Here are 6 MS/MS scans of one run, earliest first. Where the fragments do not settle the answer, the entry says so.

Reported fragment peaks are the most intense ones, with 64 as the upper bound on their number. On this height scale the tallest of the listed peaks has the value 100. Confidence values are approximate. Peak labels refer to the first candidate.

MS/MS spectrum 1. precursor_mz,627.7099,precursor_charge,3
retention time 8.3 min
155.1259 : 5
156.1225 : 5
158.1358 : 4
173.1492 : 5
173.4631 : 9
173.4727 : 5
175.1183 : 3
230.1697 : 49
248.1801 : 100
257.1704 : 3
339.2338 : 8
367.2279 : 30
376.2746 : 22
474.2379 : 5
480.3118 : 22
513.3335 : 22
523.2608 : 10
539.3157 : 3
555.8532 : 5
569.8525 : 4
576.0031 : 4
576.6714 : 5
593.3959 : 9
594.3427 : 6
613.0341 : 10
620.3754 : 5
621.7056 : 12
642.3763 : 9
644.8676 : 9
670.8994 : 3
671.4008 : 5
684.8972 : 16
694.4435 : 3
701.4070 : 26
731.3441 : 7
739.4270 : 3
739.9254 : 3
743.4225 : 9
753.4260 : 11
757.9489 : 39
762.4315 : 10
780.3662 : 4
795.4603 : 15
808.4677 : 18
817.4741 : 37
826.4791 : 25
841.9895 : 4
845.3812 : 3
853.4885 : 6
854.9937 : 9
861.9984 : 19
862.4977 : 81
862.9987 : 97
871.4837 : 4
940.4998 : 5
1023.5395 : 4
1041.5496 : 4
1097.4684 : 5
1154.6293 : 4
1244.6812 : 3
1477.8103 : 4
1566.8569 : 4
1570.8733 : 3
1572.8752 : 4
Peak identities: none
Likeliest peptide: not identified
Precursor neutral mass: 1880.108 Da

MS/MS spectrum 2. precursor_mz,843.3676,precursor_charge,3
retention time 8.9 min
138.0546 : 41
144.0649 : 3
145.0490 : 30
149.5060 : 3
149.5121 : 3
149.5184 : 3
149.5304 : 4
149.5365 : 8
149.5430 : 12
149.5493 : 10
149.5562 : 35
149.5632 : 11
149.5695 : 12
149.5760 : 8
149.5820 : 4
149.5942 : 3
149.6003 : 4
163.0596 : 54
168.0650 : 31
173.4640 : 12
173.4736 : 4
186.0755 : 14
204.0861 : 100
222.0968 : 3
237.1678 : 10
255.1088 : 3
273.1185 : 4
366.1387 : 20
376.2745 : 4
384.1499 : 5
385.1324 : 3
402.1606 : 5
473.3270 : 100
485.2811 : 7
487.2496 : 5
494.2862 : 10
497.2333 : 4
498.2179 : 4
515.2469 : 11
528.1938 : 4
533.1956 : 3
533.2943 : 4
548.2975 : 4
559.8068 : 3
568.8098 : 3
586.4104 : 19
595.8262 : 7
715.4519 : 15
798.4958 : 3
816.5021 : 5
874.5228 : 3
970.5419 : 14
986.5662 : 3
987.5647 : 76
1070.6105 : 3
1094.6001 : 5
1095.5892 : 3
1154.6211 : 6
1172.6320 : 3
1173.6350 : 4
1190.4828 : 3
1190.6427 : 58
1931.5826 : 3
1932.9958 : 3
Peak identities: none
Likeliest peptide: unassigned
Precursor neutral mass: 2527.081 Da

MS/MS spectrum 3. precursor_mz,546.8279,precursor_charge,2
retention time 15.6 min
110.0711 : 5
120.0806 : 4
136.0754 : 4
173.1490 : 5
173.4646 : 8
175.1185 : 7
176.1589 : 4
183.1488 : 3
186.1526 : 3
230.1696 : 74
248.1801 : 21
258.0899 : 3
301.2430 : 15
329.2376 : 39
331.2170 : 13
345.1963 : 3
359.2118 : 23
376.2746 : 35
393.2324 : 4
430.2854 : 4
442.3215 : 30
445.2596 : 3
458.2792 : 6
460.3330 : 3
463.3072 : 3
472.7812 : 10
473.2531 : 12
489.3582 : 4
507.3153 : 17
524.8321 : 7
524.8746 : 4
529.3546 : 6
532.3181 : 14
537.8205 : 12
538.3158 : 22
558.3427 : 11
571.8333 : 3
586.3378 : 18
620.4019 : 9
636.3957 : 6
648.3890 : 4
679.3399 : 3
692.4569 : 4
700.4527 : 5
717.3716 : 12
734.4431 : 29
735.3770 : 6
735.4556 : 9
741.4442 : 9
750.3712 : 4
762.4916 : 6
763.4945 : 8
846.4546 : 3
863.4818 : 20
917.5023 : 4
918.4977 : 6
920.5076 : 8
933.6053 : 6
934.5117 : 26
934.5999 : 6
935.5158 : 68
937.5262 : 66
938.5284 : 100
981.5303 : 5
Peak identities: none
Likeliest peptide: unidentified
Precursor neutral mass: 1091.641 Da

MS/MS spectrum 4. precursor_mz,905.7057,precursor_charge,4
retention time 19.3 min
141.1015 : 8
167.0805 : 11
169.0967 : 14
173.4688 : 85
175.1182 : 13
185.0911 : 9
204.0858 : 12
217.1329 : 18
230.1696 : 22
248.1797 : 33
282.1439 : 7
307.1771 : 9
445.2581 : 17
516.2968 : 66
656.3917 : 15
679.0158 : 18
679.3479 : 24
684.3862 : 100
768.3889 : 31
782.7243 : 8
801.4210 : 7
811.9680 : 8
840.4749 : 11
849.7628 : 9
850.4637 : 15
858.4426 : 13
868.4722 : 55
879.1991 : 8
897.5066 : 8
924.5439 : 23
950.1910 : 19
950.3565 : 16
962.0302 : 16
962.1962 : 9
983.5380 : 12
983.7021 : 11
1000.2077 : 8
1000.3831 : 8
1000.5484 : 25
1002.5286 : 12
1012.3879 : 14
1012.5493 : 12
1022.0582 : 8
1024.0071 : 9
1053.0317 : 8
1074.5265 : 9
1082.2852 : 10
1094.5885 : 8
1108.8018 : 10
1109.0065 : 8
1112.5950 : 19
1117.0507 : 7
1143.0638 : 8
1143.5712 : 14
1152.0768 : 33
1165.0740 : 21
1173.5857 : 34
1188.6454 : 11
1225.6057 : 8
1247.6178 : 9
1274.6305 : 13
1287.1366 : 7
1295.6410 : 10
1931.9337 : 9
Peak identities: none
Likeliest peptide: unknown
Precursor neutral mass: 3618.794 Da

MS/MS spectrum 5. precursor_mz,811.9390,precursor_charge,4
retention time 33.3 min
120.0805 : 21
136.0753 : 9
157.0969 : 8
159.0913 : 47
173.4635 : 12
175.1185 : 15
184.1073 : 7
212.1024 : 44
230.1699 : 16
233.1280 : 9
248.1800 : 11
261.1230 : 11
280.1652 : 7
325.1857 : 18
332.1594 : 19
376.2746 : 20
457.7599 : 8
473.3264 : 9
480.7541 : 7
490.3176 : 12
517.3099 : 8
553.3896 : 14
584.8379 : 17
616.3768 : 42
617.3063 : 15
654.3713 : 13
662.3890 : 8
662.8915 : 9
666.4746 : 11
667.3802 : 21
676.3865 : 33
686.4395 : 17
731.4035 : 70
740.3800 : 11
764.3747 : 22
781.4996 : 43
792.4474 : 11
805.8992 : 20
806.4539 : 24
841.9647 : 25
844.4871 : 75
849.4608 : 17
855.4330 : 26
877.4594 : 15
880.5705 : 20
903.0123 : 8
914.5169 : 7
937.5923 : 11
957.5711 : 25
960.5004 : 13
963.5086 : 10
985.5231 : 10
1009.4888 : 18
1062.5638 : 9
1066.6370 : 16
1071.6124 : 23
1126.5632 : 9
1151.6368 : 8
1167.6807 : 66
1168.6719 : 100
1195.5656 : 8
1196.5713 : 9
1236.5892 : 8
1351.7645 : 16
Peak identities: none
Likeliest peptide: unidentified
Precursor neutral mass: 3243.727 Da

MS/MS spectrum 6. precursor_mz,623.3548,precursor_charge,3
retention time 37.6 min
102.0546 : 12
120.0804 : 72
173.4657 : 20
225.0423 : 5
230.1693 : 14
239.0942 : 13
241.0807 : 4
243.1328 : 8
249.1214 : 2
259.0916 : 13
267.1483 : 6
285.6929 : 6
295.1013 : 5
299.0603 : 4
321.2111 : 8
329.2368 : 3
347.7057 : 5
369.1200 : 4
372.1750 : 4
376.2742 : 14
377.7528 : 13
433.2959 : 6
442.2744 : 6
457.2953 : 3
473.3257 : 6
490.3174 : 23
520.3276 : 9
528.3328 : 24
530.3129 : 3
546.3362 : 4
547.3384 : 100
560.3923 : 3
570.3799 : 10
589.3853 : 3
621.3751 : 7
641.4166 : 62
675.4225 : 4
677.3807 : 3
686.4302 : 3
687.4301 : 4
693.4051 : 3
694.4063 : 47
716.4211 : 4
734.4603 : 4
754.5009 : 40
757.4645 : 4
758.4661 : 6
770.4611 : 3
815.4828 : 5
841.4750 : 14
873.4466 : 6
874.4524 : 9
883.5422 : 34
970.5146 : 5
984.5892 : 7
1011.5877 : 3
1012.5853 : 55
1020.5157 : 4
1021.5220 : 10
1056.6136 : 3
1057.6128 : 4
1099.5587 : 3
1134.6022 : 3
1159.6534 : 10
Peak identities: none
Likeliest peptide: none found
Precursor neutral mass: 1867.043 Da
Some peaks fit a peptide that may have been co-isolated: [+229.1629]-AVETEGGFLLTGSK[+229.1629]/3 at m/z 623.02, with 376.27 [y1] | 520.33 [y3] | 621.38 [y4] | 734.46 [y5] | 873.45 [b7] | 1020.52 [b8]

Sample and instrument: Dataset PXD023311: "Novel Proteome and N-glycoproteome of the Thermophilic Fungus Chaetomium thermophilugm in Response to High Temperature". The material is from Thermochaetoides thermophila. Conditions of this sample: strain: CGMCC 3.17990; material: mycelium; medium: CCM medium; time: 3 days growth; temperature: 30, 50 and 55 °C mixed in one TMT set; fraction: 2. Proteins were subjected to digestion with trypsin. MS/MS on Q Exactive Plus, fragmentation by HCD.